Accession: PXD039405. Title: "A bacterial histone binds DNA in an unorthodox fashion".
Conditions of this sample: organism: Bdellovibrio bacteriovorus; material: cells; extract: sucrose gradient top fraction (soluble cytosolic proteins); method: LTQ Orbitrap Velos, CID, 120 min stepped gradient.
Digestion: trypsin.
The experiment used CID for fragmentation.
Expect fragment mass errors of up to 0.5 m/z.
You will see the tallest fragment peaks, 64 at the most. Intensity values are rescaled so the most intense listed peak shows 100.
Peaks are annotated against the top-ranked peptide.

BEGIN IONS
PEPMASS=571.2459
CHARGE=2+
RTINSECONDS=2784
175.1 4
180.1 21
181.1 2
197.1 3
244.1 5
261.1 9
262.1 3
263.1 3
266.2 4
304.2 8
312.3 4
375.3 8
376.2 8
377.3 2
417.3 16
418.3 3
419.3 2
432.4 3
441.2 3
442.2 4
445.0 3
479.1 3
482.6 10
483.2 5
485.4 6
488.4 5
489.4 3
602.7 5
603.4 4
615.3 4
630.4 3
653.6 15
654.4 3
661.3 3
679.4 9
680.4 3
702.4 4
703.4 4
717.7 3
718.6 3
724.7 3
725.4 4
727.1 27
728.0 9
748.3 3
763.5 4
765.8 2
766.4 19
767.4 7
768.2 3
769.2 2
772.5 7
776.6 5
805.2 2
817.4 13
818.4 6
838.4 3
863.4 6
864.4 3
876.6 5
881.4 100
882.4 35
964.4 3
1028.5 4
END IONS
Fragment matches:
y1 175.1
y2 304.2
y3 417.3
y5 679.4
y6 766.4
y7 881.4
y8 1028.5
b2 261.1
b3 376.2
b6 725.4
b7 838.4
y5-H2O 661.3
y6-H2O 748.3
y7-H2O 863.4
b3 isotope 377.3
y3 isotope 418.3
y5 isotope 680.4
y6 isotope 767.4
y7 isotope 882.4
Top candidate: LM(+15.99)DSM(+15.99)DLER
Certainty: 0.99
Alternatives: none
Formula: C44H76N12O19S2; Calculated mass: 1140.4791 Da; Mass error: -1.6 ppm; Cleavages seen: 7 of 8; Protein match: Large ribosomal subunit assembly factor BipA (bipA, A0A150WCS3); Position in protein: 45-53; Protein's organism: Bdellovibrio bacteriovorus; Measured neutral mass: 1140.477 Da